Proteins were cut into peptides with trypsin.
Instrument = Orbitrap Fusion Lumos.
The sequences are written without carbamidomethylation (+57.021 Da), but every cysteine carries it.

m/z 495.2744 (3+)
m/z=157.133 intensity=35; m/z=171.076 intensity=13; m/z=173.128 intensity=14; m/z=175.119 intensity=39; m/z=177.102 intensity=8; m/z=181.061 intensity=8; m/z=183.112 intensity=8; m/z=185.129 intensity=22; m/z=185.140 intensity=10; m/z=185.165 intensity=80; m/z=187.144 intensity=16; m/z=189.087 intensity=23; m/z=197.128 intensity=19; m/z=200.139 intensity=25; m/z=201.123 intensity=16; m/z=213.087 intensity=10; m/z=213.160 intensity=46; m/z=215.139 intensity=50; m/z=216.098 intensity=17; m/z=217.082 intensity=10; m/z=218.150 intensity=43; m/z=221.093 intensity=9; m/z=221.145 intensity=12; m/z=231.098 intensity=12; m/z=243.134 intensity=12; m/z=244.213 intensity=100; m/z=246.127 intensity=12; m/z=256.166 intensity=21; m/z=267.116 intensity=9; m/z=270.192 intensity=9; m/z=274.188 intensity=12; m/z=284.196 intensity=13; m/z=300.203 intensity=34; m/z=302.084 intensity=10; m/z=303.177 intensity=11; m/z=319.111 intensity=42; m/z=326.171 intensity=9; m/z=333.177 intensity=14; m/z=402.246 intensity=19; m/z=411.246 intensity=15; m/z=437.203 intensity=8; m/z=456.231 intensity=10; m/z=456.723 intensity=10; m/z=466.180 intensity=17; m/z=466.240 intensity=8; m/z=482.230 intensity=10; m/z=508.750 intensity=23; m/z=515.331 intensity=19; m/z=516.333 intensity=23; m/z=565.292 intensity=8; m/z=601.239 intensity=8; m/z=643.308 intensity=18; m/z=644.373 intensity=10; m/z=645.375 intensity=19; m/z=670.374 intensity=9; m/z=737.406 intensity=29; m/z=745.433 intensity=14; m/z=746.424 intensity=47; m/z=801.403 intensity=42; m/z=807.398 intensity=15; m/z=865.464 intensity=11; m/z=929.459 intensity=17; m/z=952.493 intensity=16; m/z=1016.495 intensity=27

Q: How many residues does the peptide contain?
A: 14 residues long.

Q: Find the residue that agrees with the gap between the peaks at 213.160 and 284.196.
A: The gap amounts to 71.036; the matching residue is alanine (A) at residue mass 71.037.

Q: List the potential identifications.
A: VLAALSQGSM[Oxidation]VHVR [0.99]

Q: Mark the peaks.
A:
- y1, 175.119
- y2, 274.188
- y3, 411.246
- y7, 801.403
- y8, 929.459
- y9, 1016.495
- y9^2+, 508.750
- y10^2+, 565.292
- b2, 213.160
- b3, 284.196
- y7-CH4SO, 737.406
- y8-CH4SO, 865.464
- y8-H2O^2+, 456.231
- y8-NH3^2+, 456.723
- y9-CH4SO, 952.493
- a2, 185.165
- int. LAA, 256.166

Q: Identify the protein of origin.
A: Orn/Arg/Lys decarboxylase, putative (EHI_098380, C4LXC0), residues 503 to 516.

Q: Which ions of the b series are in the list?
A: b2 and b3.